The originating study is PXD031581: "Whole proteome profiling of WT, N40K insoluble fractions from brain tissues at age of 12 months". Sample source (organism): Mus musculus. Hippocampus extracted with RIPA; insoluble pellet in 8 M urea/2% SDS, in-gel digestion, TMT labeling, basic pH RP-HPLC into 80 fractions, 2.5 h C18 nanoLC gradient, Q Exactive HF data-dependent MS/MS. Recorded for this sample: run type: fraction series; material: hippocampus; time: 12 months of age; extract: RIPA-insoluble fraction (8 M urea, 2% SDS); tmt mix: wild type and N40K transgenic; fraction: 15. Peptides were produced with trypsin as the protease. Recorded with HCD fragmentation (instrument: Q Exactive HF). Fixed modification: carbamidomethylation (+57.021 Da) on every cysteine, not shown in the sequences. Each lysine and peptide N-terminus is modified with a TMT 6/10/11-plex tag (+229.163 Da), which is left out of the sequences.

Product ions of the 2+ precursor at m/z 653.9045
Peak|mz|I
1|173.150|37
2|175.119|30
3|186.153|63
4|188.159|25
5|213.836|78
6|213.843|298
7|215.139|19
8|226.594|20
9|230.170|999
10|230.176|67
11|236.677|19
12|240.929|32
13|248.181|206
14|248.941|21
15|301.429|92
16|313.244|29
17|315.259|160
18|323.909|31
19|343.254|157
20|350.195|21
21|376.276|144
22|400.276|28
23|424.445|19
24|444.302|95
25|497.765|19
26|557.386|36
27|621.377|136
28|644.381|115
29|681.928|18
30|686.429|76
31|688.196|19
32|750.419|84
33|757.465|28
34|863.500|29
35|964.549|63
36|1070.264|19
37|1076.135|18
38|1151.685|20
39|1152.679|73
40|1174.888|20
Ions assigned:
y1+: 376.276
y4+: 621.377
y5+: 750.419
y6+: 863.500
y7+: 964.549
b1+: 343.254
b2+: 444.302
b3+: 557.386
b4+: 686.429
a1+: 315.259
cleaved tag: 230.170
First choice: ITLEGSTK
Est. probability: 0.99
Modified residues: only the fixed ones
Precursor error: +2.7 ppm
Intensity explained: 57%
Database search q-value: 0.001